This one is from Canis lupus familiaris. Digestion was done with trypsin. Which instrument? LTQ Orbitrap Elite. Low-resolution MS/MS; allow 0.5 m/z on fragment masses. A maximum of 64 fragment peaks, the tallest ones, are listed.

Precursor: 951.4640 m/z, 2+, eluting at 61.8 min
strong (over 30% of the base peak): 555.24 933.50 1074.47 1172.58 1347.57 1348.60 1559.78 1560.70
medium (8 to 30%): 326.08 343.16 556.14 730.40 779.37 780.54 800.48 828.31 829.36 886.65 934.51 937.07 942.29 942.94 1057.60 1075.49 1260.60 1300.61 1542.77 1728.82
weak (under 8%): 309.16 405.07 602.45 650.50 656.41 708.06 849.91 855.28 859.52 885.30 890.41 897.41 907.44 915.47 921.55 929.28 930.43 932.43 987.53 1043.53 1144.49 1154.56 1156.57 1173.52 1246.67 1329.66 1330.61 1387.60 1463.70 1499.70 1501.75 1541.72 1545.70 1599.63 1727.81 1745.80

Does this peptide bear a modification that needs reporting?
No, none.

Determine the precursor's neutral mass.
1900.913 Da; that is (m/z − 1.00728) times 2.

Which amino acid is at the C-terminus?
It is arginine (R).

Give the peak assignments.
730.40 y6, 859.52 y7, 987.53 y8, 1074.47 y9, 1260.60 y11, 1347.57 y12, 1559.78 y14, 780.54 y14++, 343.16 b2, 555.24 b4, 828.31 b7, 915.47 b8, 1043.53 b9, 1172.58 b10, 1300.61 b11, 1387.60 b12, 1599.63 b14, 1727.81 b15, 1057.60 y9-NH3, 1329.66 y12-H2O, 1541.72 y14-H2O, 1542.77 y14-NH3, 326.08 b2-NH3, 897.41 b8-H2O, 1154.56 b10-H2O, 1144.49 a10, 800.48 b14++ or a7, 942.29 prec-H2O++, 556.14 b4 M+1, 829.36 b7 M+1, 1075.49 y9 M+1, 1173.52 b10 M+1, 1348.60 y12 M+1, 1560.70 y14 M+1

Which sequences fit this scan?
WRPDSGESQEQSLVQR (0.99)